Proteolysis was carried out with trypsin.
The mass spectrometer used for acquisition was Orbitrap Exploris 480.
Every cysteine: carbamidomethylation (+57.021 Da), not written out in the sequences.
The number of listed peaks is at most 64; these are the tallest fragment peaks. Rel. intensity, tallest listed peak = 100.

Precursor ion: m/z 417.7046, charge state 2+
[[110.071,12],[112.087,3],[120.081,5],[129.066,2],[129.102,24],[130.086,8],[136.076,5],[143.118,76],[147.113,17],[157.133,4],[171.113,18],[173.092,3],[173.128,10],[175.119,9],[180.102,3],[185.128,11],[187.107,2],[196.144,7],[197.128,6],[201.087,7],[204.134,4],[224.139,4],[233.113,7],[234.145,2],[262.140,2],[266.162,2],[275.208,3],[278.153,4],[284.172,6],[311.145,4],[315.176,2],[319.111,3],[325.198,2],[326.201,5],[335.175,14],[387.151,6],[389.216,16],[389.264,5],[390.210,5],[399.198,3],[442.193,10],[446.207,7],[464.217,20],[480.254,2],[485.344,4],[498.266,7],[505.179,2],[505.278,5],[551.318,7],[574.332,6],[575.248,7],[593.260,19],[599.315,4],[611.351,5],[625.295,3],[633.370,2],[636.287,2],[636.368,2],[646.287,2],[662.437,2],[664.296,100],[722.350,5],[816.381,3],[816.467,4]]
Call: GLAEEGMK
Assignment confidence: 99%
Alternatives: none found
Mods: none | Chemical formula: C34H59N9O13S | Theoretical neutral mass: 833.3953 Da | Backbone bonds with an ion: 6 of 7 | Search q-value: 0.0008 | Termini: one end was not made by the enzyme | Order taken from the database: G1-L2
Labelled peaks:
[[110.071,12] n/a,[112.087,3] n/a,[120.081,5] n/a,[129.066,2] n/a,[129.102,24] y1-H2O+,[130.086,8] y1-NH3+,[136.076,5] n/a,[143.118,76] a2+,[147.113,17] y1+,[157.133,4] internal-LA-CO,[171.113,18] b2+,[173.092,3] internal-AE-CO,[173.128,10] n/a,[175.119,9] n/a,[180.102,3] n/a,[185.128,11] internal-LA,[187.107,2] n/a,[196.144,7] n/a,[197.128,6] n/a,[201.087,7] internal-AE,[204.134,4] n/a,[224.139,4] b3-H2O+,[233.113,7] n/a,[234.145,2] n/a,[262.140,2] n/a,[266.162,2] n/a,[275.208,3] n/a,[278.153,4] y2+,[284.172,6] n/a,[311.145,4] n/a,[315.176,2] n/a,[319.111,3] n/a,[325.198,2] n/a,[326.201,5] n/a,[335.175,14] y3+,[387.151,6] internal-AEEG,[389.216,16] n/a,[389.264,5] n/a,[390.210,5] n/a,[399.198,3] n/a,[442.193,10] n/a,[446.207,7] y4-H2O+,[464.217,20] y4+,[480.254,2] n/a,[485.344,4] n/a,[498.266,7] n/a,[505.179,2] n/a,[505.278,5] n/a,[551.318,7] n/a,[574.332,6] n/a,[575.248,7] y5-H2O+,[593.260,19] y5+,[599.315,4] n/a,[611.351,5] n/a,[625.295,3] n/a,[633.370,2] n/a,[636.287,2] n/a,[636.368,2] n/a,[646.287,2] y6-H2O+,[662.437,2] n/a,[664.296,100] y6+,[722.350,5] n/a,[816.381,3] n/a,[816.467,4] n/a]